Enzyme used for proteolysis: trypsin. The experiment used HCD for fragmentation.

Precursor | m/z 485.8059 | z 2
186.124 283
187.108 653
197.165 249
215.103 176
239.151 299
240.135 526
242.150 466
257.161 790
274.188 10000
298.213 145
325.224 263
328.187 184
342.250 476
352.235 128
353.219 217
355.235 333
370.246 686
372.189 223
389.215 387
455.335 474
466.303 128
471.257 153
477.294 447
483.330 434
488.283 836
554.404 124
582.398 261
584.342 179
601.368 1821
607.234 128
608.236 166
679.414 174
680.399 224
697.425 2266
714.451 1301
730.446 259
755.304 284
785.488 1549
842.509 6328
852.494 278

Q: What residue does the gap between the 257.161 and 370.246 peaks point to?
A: The separation is 113.085, consistent with leucine or isoleucine (L/I) at residue mass 113.084.

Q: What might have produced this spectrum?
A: KGALLVDVR (prob. 99%)

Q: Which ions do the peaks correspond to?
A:
  274.188 y2
  842.509 y8
  697.425 b7
  601.368 y5
  785.488 y7
  714.451 y6
  488.283 y4
  257.161 b3
  370.246 b4
  187.108 internal VD-CO
  240.135 b3-NH3
  342.250 a4
  455.335 a5
  242.150 internal GAL
  477.294 precursor-NH3²⁺
  483.330 b5
  389.215 y3
  355.235 internal GALL
  239.151 b3-H2O
  186.124 b2
  582.398 b6
  680.399 b7-NH3
  372.189 y3-NH3
  353.219 b4-NH3
  328.187 internal LVD
  584.342 y5-NH3
  215.103 internal VD
  679.414 b7-H2O
  471.257 y4-NH3
  298.213 internal ALL
  466.303 b5-NH3
  352.235 b4-H2O
  554.404 a6

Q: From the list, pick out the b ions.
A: b2, b3, b4, b5, b6 and b7.

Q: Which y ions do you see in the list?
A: y2, y3, y4, y5, y6, y7 and y8.